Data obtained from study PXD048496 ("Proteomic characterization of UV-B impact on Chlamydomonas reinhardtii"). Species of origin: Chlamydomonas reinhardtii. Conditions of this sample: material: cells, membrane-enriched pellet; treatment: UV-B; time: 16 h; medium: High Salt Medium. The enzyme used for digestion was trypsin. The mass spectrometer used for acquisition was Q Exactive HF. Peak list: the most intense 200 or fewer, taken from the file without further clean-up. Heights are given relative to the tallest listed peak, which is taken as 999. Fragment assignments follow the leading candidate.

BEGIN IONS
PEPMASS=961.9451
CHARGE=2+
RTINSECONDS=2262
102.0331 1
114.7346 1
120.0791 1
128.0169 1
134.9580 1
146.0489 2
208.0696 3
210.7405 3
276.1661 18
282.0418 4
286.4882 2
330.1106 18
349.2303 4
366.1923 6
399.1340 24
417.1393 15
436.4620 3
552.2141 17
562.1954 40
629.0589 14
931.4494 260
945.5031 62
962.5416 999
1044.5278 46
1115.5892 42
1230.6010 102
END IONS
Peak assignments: 931.45 -> y8, 1230.60 -> y11, 1044.53 -> y9, 1115.59 -> y10, 562.20 -> b5-H2O, 399.13 -> b4-H2O, 330.11 -> b3, 276.17 -> y2, 417.14 -> b4
ID: [Gln->pyro-Glu]-QAM[Oxidation]SYIDAIPAEDKDTR [very likely, 90%]
Modifications: cyclisation to pyroglutamate on the N-terminus and oxidation on M3 | Formula: C81H127N21O31S | Calculated mass: 1921.8728 Da | Intensity explained: 33% | Bonds covered: 7 of 16 | Order not shown by the fragments: Q1-M3, Y5-I6, P10-D15, T16-R17